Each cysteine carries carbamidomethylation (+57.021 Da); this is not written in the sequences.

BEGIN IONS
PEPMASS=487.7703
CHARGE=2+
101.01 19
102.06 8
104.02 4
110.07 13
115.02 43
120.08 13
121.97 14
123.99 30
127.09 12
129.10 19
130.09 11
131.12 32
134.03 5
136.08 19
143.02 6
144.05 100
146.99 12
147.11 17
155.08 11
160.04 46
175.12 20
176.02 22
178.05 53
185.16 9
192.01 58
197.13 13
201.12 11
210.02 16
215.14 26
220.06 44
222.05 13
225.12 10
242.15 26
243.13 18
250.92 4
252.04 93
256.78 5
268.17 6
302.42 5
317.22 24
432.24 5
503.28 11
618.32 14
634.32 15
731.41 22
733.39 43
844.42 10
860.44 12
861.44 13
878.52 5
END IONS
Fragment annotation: 147.11 is y1 +K, 317.22 is y3 +GL, 432.24 is y4 +D, 503.28 is y5 +A, 634.32 is y6 +M, 733.39 is y7 +V, 861.44 is y8 +Q, 242.15 is b2 +IQ, 129.10 is y1-H2O, 130.09 is y1-NH3, 844.42 is y8-NH3, 225.12 is b2-NH3
Top candidate: IQVMADGLK (0.99)
Monoisotopic mass: 973.5267 Da
Explained intensity: 19%
Bonds covered: 7 of 8
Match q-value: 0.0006
Order not fixed by the main ion series: G7-L8

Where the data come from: The peptides come from proteins digested with trypsin. What were the spectra measured on? Orbitrap Fusion. Peaks come from MaxQuant's processed lists, in which most multiply charged fragments are given as 1+.